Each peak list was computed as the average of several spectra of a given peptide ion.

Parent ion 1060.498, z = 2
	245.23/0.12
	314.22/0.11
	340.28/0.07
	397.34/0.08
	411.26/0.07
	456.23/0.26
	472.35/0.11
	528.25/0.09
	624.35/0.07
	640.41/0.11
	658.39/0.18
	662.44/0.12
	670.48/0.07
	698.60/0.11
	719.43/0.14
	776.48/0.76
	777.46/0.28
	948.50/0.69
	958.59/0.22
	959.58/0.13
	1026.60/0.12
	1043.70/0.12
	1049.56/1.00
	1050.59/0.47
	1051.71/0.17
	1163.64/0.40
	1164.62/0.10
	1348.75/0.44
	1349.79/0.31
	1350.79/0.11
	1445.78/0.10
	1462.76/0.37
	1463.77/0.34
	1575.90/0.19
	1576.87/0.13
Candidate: DAASEALNWLTGDGGAITDSR - 90%
PTMs: none
Monoisotopic mass: 2118.9818 Da
Explained intensity: 79%
Bonds covered: 9 of 20
Peaks accounted for: {"y2-NH3": 245.23, "b5-H2O": 456.23, "b6-NH3": 528.25, "b7-H2O": 640.41, "b7": 658.39, "y6": 662.44, "y7": 719.43, "y8": 776.48, "y8 isotope": 777.46, "y10": 948.50, "b9": 958.59, "b9 isotope": 959.58, "y11": 1049.56, "y11 isotope": 1050.59, "y13": 1348.75, "y13 isotope": 1349.79, "y14-NH3": 1445.78, "y14": 1462.76, "y14 isotope": 1463.77, "y15": 1575.90, "y15 isotope": 1576.87}

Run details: Source organism: Zea mays. Spectra were acquired by HCD fragmentation. Fragment tolerance: 0.5 m/z.